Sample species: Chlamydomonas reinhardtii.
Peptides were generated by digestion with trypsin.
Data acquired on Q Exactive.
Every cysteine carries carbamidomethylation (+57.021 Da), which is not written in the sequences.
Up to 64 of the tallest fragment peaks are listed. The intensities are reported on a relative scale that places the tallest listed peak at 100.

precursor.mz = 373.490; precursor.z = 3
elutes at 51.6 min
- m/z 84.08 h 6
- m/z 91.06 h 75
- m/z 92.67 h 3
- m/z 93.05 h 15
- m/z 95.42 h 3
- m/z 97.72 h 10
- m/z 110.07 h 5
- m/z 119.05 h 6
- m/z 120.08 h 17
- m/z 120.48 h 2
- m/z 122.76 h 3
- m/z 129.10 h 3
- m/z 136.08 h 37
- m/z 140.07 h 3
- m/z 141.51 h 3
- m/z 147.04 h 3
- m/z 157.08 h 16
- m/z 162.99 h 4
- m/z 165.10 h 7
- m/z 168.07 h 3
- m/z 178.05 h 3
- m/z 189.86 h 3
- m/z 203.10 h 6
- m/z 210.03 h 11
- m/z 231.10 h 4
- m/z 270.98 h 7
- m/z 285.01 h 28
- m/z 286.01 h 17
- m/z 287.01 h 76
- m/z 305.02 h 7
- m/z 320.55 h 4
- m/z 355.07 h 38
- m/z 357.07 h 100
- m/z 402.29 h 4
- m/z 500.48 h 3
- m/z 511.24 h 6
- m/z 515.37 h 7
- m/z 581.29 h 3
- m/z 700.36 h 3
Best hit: YFCHFCGK
How sure: 60%
Precursor neutral mass: 1117.448 Da
Assignments: 511.24 y4, 129.10 y1-H2O, 84.08 imm. K-NH3, 110.07 imm. H, 120.08 imm. F, 136.08 imm. Y